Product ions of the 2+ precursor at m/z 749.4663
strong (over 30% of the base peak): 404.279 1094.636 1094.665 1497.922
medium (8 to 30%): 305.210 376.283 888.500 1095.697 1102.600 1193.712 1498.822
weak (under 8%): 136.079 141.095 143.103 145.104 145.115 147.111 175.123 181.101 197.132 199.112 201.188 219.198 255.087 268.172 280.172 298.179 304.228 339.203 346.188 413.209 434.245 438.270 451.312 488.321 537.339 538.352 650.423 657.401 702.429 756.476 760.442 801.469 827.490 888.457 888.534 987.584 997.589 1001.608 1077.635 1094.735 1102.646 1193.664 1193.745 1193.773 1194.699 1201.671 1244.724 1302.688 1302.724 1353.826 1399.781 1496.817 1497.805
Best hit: [+304.2054]-VPGLAVVIVGNR (confidence 90%)
PTMs: an iTRAQ 8-plex tag on the N-terminus
Elemental formula: C61[13C]7H120N19[15N]O17
Theoretical neutral mass: 1496.9346 Da
Error: -11.0 ppm
Matched intensity: 36%
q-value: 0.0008
Order not fixed by the main ion series: P2-A5, V7-V9, G10-R12
Peaks accounted for:
m/z 305.210: intact tag
m/z 339.203: internal PGLA
m/z 346.188: y3
m/z 376.283: a1
m/z 404.279: b1
m/z 438.270: internal PGLAV
m/z 537.339: internal PGLAVV
m/z 657.401: y6
m/z 756.476: y7
m/z 1077.635: y11-NH3
m/z 1094.665: y11

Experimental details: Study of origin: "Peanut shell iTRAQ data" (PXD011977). Source species: Arachis hypogaea. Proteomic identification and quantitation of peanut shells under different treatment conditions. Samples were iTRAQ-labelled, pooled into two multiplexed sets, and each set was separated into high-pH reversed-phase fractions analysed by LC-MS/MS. Conditions of this sample: run type: fraction series; material: shell; extract: high-pH reversed-phase peptide fraction; itraq channels: mixed treatment conditions. Cleavage enzyme: trypsin. Acquired on TripleTOF 5600.